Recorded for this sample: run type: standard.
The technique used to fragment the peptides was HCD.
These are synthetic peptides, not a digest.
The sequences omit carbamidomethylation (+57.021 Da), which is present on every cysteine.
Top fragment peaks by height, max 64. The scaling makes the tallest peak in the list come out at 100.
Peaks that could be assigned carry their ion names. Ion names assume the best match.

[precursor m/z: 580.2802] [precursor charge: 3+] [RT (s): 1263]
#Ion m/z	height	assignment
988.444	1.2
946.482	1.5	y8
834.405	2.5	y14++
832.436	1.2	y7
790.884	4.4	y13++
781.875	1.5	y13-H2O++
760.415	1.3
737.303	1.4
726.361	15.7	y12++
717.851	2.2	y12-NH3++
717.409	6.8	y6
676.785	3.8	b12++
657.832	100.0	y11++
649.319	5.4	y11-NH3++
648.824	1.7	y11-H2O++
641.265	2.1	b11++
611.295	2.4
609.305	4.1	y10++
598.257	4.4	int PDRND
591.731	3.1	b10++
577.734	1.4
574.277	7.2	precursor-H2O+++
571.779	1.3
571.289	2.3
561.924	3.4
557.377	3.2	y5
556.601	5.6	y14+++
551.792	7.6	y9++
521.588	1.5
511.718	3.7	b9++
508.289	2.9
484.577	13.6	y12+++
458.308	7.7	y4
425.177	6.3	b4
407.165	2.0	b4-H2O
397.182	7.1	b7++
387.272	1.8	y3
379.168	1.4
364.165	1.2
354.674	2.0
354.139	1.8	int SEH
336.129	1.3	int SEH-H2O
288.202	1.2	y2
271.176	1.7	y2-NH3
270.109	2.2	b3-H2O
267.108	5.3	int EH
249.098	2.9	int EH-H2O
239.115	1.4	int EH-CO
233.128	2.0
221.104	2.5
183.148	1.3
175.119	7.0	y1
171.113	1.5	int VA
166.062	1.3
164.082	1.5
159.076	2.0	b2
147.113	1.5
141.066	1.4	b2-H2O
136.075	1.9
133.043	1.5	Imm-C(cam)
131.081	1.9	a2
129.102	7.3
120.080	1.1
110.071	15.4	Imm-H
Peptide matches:
* ASEHPDRNDCVAVLR (99%)
Chemical formula: C70H115N25O25S; Backbone bonds with an ion: 14 of 14